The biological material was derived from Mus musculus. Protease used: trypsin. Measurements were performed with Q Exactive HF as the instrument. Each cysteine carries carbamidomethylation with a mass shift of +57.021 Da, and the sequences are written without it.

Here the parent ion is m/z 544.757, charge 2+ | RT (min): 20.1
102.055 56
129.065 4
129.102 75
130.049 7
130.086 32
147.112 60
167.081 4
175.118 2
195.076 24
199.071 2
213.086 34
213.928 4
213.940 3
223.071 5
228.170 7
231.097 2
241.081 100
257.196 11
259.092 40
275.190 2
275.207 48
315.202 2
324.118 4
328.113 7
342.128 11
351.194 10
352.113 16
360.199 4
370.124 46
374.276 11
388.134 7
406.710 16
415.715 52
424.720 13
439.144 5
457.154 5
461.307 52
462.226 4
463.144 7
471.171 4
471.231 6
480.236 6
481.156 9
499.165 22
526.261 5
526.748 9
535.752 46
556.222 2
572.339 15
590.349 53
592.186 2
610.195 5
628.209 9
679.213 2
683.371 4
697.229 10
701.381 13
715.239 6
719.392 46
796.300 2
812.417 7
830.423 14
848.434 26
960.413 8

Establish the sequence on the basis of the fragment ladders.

Converting the precursor at m/z 544.757 (2+) to neutral mass gives 1087.499 Da.

y series read C-terminus first; origin at water plus a proton (19.018):
y1 147.112: +128.094 = K
y2 275.207: +128.095 = K
y3 374.276: +99.069 = V
y4 461.307: +87.031 = S
y5 590.349: +129.042 = E
y6 719.392: +129.043 = E
y7 848.434: +129.042 = E
How far from the last y ion to MH+? 240.07 = an unread stretch

b series, N-terminal end first, starting from the mass of a proton (1.007):
b ion 241.081: +240.074 = an unread stretch
b ion 370.124: +129.043 = E
b ion 499.165: +129.041 = E
b ion 628.209: +129.044 = E
b ion 715.239: +87.030 = S
How far from the last b ion to MH+ minus water? 355.26 = an unread stretch

Combined: (240.074 Da)EEESVKK. These steps give only the mass of each gap.

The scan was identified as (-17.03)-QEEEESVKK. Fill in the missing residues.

- (-17.03)-QE: calculated 240.075, observed 240.074
The whole peptide comes to 1087.503 Da, against 1087.499 measured.

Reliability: very strong
Identified fragments: {"102.06": "imm(E)", "129.10": "y1-H2O", "130.09": "y1-NH3", "147.11": "y1", "213.09": "a2", "223.07": "b2-H2O", "228.17": "int. VK", "231.10": "int. EE-CO", "241.08": "b2", "257.20": "y2-H2O", "259.09": "int. EE", "275.21": "y2", "315.20": "int. SVK", "342.13": "a3", "351.19": "y6-H2O++", "352.11": "b3-H2O", "360.20": "y6++", "370.12": "b3", "374.28": "y3", "388.13": "int. EEE", "415.72": "y7-H2O++", "424.72": "y7++", "461.31": "y4", "471.17": "a4", "480.24": "y8-H2O++", "481.16": "b4-H2O", "499.17": "b4", "535.75": "precursor-H2O++", "572.34": "y5-H2O", "590.35": "y5", "610.20": "b5-H2O", "628.21": "b5", "697.23": "b6-H2O", "701.38": "y6-H2O", "715.24": "b6", "719.39": "y6", "796.30": "b7-H2O", "830.42": "y7-H2O", "848.43": "y7"}